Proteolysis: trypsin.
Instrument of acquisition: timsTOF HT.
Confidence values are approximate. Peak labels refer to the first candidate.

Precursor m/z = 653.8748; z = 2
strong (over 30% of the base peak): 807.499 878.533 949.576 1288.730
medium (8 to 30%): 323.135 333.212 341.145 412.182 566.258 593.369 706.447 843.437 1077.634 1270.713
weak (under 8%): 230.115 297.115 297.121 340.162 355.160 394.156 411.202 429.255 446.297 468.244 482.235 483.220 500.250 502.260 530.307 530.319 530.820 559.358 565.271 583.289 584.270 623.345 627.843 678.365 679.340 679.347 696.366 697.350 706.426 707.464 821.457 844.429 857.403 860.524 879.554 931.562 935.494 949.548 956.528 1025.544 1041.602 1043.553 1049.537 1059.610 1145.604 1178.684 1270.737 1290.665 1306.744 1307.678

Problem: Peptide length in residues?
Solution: The peptide has 12 residues.

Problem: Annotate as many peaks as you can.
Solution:
333.212,y_3
446.297,y_4
593.369,y_5
706.447,y_6
807.499,y_7
878.533,y_8
949.576,y_9
1077.634,y_10
1178.684,y_11
230.115,b_2
500.250,b_5
860.524,y_8-H2O
931.562,y_9-H2O
1059.610,y_10-H2O
530.319,y_10-H2O++
340.162,b_3-H2O
341.145,b_3-NH3
411.202,b_4-H2O
412.182,b_4-NH3
482.235,b_5-H2O
483.220,b_5-NH3
583.289,b_6-H2O
584.270,b_6-NH3
696.366,b_7-H2O
697.350,b_7-NH3
843.437,b_8-H2O
844.429,b_8-NH3
956.528,b_9-H2O
1043.553,b_10-H2O
1306.744,p
530.820,y_10-H2O++ M+1

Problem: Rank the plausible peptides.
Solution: QTQAATLFISVK
Estimated probability: 99%
Further peaks fit a co-eluting peptide: TGVNNDFSIALR (2+), giving y_5 559.358, y_6 706.426, y_7 821.457, y_8 935.494, y_9 1049.537